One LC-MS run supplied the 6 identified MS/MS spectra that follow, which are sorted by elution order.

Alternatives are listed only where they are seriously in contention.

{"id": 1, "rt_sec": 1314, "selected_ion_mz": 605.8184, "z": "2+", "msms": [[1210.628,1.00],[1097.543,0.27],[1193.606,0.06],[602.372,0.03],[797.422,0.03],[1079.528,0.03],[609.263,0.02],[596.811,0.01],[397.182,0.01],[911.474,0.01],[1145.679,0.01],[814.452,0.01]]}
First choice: GPQNPDSRARL
How sure: 0.90
Monoisotopic mass: 1209.6214 Da; Bond coverage: 3 of 10; Source protein: Chondroitin sulfate glucuronyltransferase (CHPF2, Q9P2E5); Neutral mass: 1209.622 Da
Interpreted peaks:
m/z 397.182: b4
m/z 596.811: precursor-H2O 2+
m/z 602.372: y5
m/z 609.263: b6
m/z 797.422: y7-NH3
m/z 814.452: y7
m/z 911.474: y8-NH3
m/z 1079.528: b10
m/z 1210.628: precursor

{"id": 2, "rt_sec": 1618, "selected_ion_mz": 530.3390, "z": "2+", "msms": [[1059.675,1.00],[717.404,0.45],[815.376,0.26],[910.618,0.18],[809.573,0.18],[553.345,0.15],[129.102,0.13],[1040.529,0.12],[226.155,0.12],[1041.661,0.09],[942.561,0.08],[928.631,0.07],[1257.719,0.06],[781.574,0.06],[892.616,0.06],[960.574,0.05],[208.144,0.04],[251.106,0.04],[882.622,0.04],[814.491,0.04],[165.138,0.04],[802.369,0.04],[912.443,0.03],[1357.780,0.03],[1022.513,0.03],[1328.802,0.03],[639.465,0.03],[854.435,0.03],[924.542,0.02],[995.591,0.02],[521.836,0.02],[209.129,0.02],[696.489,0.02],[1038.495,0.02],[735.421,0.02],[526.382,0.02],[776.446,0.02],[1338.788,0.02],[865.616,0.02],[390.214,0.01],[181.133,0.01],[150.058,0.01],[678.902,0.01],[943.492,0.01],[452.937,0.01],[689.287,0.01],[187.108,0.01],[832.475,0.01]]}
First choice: RIKKLGLTM
How sure: 0.90
Monoisotopic mass: 1058.6634 Da; Bond coverage: 5 of 8; Source protein: E3 ubiquitin-protein ligase UHRF1 (UHRF1, Q96T88); Neutral mass: 1058.663 Da
Interpreted peaks:
m/z 150.058: y1
m/z 251.106: y2
m/z 526.382: b4
m/z 639.465: b5
m/z 696.489: b6
m/z 781.574: a7
m/z 809.573: b7
m/z 882.622: a8
m/z 892.616: b8-H2O
m/z 910.618: b8
m/z 1059.675: precursor

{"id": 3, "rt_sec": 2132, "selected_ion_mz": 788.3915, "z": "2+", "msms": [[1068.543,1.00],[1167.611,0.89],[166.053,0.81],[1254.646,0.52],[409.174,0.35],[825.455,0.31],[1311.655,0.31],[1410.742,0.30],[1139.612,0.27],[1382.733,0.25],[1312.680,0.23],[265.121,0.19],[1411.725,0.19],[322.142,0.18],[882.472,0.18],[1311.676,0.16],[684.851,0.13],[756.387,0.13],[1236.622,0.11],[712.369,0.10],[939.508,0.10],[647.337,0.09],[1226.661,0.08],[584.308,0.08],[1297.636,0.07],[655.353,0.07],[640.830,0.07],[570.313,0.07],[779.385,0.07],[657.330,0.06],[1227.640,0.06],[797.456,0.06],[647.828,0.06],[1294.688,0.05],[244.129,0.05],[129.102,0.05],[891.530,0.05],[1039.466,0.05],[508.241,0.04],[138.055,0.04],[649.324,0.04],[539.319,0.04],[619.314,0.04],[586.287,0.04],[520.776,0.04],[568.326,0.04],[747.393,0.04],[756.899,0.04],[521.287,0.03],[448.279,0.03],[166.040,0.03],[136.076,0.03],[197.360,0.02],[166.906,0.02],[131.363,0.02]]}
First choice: LPRSNSGLGGEVSGVM(ox)
How sure: 0.99
Monoisotopic mass: 1574.7723 Da; Bond coverage: 11 of 15; Source protein: LIM domain-containing protein 1 (LIMD1, Q9UGP4); Neutral mass: 1574.768 Da
Interpreted peaks:
m/z 166.053: y1
m/z 244.129: int. VSG
m/z 265.121: y2
m/z 322.142: y3
m/z 409.174: y4
m/z 508.241: y5
m/z 568.326: b5
m/z 584.308: b12 2+
m/z 619.314: b13-NH3 2+
m/z 647.337: b14-H2O 2+
m/z 647.828: b14-NH3 2+
m/z 655.353: b6
m/z 712.369: b7
m/z 779.385: precursor-H2O 2+
m/z 797.456: a8
m/z 825.455: b8
m/z 882.472: b9
m/z 939.508: b10
m/z 1068.543: b11
m/z 1139.612: a12
m/z 1167.611: b12
m/z 1236.622: b13-H2O
m/z 1254.646: b13
m/z 1311.655: b14
m/z 1382.733: a15
m/z 1410.742: b15

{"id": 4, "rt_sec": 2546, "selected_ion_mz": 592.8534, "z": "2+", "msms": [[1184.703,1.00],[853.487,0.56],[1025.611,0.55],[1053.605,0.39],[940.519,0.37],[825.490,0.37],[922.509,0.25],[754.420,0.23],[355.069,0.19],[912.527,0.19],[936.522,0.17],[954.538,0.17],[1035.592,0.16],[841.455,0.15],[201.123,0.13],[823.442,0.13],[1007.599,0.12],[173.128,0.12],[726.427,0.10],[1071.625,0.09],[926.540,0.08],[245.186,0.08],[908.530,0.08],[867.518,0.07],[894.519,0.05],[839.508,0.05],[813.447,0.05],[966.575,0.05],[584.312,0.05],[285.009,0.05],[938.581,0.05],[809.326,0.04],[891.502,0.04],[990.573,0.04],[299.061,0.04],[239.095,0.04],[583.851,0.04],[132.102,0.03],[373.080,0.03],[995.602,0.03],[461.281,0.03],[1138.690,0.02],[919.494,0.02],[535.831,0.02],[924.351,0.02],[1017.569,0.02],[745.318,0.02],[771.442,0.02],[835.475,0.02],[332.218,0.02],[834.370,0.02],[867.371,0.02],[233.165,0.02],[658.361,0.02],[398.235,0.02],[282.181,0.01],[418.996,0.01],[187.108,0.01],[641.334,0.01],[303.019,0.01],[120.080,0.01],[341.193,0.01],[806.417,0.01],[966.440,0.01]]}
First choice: SPRKDGLVSLL
How sure: 0.99
Monoisotopic mass: 1183.6925 Da; Bond coverage: 7 of 10; Source protein: Galactokinase (GALK1, P51570); Neutral mass: 1183.692 Da
Interpreted peaks:
m/z 132.102: y1
m/z 245.186: y2
m/z 332.218: y3
m/z 341.193: b3
m/z 583.851: precursor-H2O 2+
m/z 584.312: b5
m/z 641.334: b6
m/z 726.427: a7
m/z 754.420: b7
m/z 825.490: a8
m/z 835.475: b8-H2O
m/z 853.487: b8
m/z 912.527: a9
m/z 922.509: b9-H2O
m/z 940.519: b9
m/z 1025.611: a10
m/z 1035.592: b10-H2O
m/z 1053.605: b10
m/z 1184.703: precursor

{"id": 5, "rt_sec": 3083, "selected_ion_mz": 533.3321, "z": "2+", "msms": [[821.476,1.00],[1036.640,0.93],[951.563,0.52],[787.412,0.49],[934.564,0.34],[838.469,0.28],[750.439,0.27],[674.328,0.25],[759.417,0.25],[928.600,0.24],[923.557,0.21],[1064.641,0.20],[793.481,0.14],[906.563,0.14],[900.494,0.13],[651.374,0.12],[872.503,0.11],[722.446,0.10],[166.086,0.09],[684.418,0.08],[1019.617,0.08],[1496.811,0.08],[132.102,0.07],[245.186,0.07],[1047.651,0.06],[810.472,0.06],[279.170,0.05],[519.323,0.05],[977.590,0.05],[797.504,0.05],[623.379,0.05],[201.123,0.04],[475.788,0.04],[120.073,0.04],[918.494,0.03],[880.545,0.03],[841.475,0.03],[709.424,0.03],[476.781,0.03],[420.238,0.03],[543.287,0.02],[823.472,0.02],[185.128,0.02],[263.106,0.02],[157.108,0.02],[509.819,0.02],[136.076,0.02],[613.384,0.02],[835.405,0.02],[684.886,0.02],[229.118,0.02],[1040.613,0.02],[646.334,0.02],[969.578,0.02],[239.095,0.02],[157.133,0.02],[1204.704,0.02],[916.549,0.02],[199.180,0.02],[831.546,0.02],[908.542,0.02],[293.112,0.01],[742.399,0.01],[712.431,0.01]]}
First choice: HPRFLVALI
How sure: 0.99
Monoisotopic mass: 1064.6495 Da; Bond coverage: 6 of 8; Source protein: Phosphatidylinositide phosphatase SAC2 (INPP5F, Q9Y2H2); Neutral mass: 1064.650 Da
Interpreted peaks:
m/z 132.102: y1
m/z 245.186: y2
m/z 613.384: int. PRFLV
m/z 623.379: a5
m/z 651.374: b5
m/z 684.418: int. PRFLVA
m/z 722.446: a6
m/z 750.439: b6
m/z 793.481: a7
m/z 821.476: b7
m/z 831.546: y7
m/z 906.563: a8
m/z 916.549: b8-H2O
m/z 928.600: y8
m/z 934.564: b8

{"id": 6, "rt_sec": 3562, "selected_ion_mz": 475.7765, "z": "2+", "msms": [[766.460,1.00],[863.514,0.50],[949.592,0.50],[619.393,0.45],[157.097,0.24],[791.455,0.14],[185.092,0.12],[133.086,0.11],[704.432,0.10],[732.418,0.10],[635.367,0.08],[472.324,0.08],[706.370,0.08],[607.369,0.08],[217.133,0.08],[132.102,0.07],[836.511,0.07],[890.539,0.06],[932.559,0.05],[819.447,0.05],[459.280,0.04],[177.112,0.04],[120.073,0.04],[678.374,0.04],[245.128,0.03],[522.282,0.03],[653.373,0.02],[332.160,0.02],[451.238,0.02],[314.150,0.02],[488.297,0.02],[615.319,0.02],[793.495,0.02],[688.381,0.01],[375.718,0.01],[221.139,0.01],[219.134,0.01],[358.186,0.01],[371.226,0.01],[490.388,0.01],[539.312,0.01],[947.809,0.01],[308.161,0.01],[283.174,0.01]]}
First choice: SPFFRALL
How sure: 0.99
Monoisotopic mass: 949.5385 Da; Bond coverage: 6 of 7; Source protein: Armadillo repeat-containing protein 5 (ARMC5, Q96C12); Neutral mass: 949.538 Da
Interpreted peaks:
m/z 132.102: y1
m/z 157.097: a2
m/z 185.092: b2
m/z 217.133: int. PF-CO
m/z 245.128: int. PF
m/z 314.150: b3-H2O
m/z 332.160: b3
m/z 472.324: y4
m/z 488.297: int. FRAL
m/z 522.282: int. FFRA
m/z 619.393: y5
m/z 678.374: a6
m/z 706.370: b6
m/z 732.418: int. PFFRAL
m/z 766.460: y6
m/z 791.455: a7
m/z 819.447: b7
m/z 863.514: y7

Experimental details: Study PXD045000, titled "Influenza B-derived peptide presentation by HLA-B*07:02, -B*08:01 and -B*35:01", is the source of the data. The sample was obtained from Homo sapiens. The sample: strain: C1R.B*07:02; material: B-lymphoblastoid cells; genotype: transfected with HLA-B*07:02; treatment: uninfected; extract: HLA class I peptides immunopurified with W6/32 antibody; fraction: pool 7. No enzymatic digestion preceded the measurement of these peptides. Mass spectrometer: Q Exactive.